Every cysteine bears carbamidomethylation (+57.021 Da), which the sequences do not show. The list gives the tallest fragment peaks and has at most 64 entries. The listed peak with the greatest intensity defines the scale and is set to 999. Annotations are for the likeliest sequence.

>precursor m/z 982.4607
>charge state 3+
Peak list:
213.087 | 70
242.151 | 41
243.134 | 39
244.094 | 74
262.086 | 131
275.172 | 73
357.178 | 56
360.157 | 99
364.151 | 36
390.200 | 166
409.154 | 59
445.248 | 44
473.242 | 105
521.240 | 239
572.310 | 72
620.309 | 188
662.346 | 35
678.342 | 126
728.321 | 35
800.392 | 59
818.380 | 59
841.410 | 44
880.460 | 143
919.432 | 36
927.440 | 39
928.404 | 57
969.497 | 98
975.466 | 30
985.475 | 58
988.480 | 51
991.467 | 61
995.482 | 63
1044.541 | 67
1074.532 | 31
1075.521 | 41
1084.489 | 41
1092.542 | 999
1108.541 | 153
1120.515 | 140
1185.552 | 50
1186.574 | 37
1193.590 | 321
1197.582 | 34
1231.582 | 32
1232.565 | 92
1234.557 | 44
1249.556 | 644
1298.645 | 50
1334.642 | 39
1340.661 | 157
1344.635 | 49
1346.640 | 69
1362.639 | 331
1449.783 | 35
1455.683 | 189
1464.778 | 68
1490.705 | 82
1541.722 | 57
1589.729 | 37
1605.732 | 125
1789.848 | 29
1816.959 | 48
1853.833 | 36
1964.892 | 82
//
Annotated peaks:
| m/z | ion |
|---|---|
| 275.172 | y3 |
| 390.200 | y4 |
| 521.240 | y5 |
| 620.309 | y6 |
| 880.460 | y8 |
| 995.482 | y9 |
| 1092.542 | y10 |
| 1193.590 | y11 |
| 1340.661 | y12 |
| 1455.683 | y13 |
| 262.086 | b2 |
| 409.154 | b3 |
| 678.342 | b5 |
| 991.467 | b8 |
| 1120.515 | b9 |
| 1249.556 | b10 |
| 1362.639 | b11 |
| 1490.705 | b12 |
| 1605.732 | b13 |
| 1853.833 | b15 |
| 1074.532 | y10-H2O |
| 1075.521 | y10-NH3 |
| 1185.552 | b10-CH4SO |
| 1298.645 | b11-CH4SO |
| 1344.635 | b11-H2O |
| 1541.722 | b13-CH4SO |
| 1789.848 | b15-CH4SO |
| 1334.642 | a11 |
| 213.087 | internal PD |
| 242.151 | internal LQ |
| 243.134 | internal EL |
| 244.094 | internal QD |
| 357.178 | internal LQD |
| 360.157 | internal PDF |
| 364.151 | internal DFT |
| 473.242 | internal PDFI |
| 572.310 | internal PDFIV |
Putative peptide: NM(ox)FIRPTDEELQDFTPDFIVMN(deam)GAK
ID confidence: high
Mods: oxidation on M2 and deamidation on N22; Formula: C130H197N31O43S2; Theoretical neutral mass: 2944.3623 Da; Precursor error: -0.7 ppm; Intensity explained: 78%; Neutral mass: 2944.360 Da; Order taken from the database: N1-M2, I4-R5, P6-D8, F18-I19, G23-K25

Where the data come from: Sample: Enterobacter cloacae. Recorded for this sample: strain: ATCC 23355; material: cell lysate; extract: streptavidin enrichment of click-labelled proteins. The enzyme used for digestion was trypsin. Analysis was carried out on Q Exactive Plus. The peak lists were processed by MaxQuant, which moves fragments of known charge to their 1+ m/z.